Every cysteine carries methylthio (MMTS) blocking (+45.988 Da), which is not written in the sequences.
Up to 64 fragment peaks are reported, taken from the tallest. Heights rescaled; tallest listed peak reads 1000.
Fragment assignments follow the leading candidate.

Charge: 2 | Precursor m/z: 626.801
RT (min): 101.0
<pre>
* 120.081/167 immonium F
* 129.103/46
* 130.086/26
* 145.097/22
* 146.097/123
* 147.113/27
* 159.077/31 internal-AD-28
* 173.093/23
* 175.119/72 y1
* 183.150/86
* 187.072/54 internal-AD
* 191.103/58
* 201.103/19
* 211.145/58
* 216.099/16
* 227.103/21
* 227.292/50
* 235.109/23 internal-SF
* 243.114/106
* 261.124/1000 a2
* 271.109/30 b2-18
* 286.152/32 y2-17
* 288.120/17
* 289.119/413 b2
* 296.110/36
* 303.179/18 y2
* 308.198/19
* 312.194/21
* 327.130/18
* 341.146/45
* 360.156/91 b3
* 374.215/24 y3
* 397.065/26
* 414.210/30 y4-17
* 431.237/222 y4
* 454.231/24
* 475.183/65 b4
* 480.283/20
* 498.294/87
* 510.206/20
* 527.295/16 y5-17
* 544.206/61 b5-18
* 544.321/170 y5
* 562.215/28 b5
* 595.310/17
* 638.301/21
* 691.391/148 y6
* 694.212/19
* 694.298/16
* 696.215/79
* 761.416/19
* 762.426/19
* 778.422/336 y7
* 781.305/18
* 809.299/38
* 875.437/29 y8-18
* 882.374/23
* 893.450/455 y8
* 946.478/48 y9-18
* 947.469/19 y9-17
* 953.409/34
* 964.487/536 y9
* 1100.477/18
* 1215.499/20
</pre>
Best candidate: [+26.0157]-DFADSFLGAQR - 75%; alternatively something unlisted - 25%

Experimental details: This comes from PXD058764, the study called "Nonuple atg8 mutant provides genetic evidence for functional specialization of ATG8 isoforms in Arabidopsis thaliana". Taxonomy: Arabidopsis thaliana. For digestion, trypsin was used. Data were collected with HCD fragmentation on Orbitrap Exploris 480.